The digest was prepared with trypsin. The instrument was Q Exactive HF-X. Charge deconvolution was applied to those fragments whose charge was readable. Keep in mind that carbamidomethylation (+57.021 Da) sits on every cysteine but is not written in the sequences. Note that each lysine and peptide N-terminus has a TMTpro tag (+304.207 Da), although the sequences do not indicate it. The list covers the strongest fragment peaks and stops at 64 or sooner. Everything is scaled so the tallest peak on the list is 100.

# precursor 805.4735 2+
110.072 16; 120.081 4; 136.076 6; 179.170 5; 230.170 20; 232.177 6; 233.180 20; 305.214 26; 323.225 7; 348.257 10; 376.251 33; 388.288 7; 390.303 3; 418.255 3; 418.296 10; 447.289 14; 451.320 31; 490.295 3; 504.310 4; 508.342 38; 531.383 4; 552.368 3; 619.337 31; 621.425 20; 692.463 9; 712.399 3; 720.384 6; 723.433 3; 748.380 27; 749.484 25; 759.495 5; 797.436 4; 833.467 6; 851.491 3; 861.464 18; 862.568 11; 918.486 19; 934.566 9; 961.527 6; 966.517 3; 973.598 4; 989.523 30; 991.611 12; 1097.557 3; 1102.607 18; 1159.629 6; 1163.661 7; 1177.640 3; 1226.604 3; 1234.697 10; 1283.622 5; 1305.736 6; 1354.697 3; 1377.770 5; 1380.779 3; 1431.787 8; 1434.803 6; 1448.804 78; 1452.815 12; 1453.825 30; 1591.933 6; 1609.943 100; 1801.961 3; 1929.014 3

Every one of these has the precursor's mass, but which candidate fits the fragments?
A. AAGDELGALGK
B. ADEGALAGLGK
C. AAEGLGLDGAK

The answer is A.

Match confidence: very high, 99%
Annotated peaks: {"305.214": "tag ion", "348.257": "a1", "376.251": "b1", "447.289": "b2", "451.320": "y1", "504.310": "b3", "508.342": "y2", "619.337": "b4", "621.425": "y3", "692.463": "y4", "720.384": "a5", "748.380": "b5", "749.484": "y5", "833.467": "a6", "861.464": "b6", "862.568": "y6", "918.486": "b7", "961.527": "a8", "973.598": "y7-H2O", "989.523": "b8", "991.611": "y7", "1102.607": "b9", "1159.629": "b10", "1163.661": "y9", "1234.697": "y10", "1609.943": "precursor"}